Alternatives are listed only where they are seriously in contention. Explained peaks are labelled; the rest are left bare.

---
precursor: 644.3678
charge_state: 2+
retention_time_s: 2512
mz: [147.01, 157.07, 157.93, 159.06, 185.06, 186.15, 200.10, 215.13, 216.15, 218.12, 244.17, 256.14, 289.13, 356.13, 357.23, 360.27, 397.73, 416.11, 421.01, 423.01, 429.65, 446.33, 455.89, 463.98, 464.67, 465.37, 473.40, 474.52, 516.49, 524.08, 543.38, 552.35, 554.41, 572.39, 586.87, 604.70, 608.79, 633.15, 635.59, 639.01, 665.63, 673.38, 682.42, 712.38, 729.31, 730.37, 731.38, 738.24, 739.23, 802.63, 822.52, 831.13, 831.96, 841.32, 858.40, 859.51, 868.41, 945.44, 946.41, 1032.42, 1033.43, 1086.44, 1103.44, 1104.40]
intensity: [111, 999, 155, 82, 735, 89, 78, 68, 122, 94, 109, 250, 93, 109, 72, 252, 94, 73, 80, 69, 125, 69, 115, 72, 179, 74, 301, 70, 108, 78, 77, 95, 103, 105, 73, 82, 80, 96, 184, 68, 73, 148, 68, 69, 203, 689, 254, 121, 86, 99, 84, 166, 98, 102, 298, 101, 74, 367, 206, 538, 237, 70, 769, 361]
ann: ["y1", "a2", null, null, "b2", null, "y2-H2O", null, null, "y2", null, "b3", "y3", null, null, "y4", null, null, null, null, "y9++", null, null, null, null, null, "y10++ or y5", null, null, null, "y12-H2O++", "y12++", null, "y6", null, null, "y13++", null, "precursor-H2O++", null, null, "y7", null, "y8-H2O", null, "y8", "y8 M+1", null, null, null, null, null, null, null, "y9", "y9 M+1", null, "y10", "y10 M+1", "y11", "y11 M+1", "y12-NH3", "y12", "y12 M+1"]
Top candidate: AIASSQGTVIAAAK
Posterior probability: 99%
Elemental formula: C55H98N16O19
Monoisotopic mass: 1286.7194 Da
Share of listed intensity explained: 69%
Backbone bonds with an ion: 12 of 13
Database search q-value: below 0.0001
Organism: Filifactor alocis
Order not fixed by the main ion series: V9-I10

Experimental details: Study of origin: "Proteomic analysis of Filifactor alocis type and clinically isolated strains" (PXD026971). Material from Filifactor alocis was analysed. Recorded for this sample: material: cells; medium: fastidious anaerobe agar; time: 3 days; extract: tryptic digest (PreOmics iST). The digestion used trypsin. Instrument = Orbitrap Fusion; fragmentation = HCD. Fragment m/z values are accurate only to about 0.5.